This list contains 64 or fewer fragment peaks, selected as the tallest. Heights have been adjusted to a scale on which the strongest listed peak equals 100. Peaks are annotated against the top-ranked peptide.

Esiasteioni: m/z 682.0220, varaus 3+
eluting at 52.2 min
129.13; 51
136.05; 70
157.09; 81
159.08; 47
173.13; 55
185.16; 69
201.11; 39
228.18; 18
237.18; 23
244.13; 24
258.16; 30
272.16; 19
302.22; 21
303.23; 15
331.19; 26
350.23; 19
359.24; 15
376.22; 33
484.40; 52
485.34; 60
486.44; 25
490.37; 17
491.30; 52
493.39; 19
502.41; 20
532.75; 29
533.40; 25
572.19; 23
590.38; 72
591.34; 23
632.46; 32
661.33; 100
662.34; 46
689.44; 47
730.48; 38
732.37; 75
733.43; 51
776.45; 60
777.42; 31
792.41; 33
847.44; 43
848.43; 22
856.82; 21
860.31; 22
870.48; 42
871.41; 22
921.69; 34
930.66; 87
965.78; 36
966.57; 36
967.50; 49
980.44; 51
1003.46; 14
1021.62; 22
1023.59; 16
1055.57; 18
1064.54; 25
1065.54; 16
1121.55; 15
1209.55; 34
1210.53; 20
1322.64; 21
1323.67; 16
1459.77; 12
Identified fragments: 376.22 y(3) | 491.30 y(4) | 590.38 y(5) | 661.33 y(6) | 331.19 y(6)++ | 732.37 y(7) | 860.31 y(8) | 1023.59 y(9) | 1209.55 y(11) | 1322.64 y(12) | 1459.77 y(13) | 730.48 y(13)++ | 930.66 y(17)++ | 965.78 y(18)++ | 185.16 b(2) | 272.16 b(3) | 1021.62 b(10) | 359.24 y(3)-NH3 | 502.41 b(10)-H2O++ | 157.09 y(1)-H2O or a(2) | 244.13 y(2)-H2O or a(3) | 136.05 immonium Y | 591.34 y(5) iso1 | 662.34 y(6) iso1 | 1210.53 y(11) iso1 | 1323.67 y(12) iso1
Plausible peptides: {"LASTLVHLGEYQAAVDNSR": 0.99}
Modifications: none
Calculated monoisotopic mass: 2043.0385 Da
Mass error: +2.8 ppm
Observed mass: 2043.044 Da

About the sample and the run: The analysed material came from Homo sapiens. Experimental condition: strain: HEK; material: cell lysate; extract: GFP-Trap immunoprecipitation, on-bead trypsin/LysC digest; time: 2 days after transfection. Cleaved with trypsin. Note that the data were acquired on Orbitrap Fusion with HCD fragmentation. MS2 resolution: low (0.5 m/z tolerance).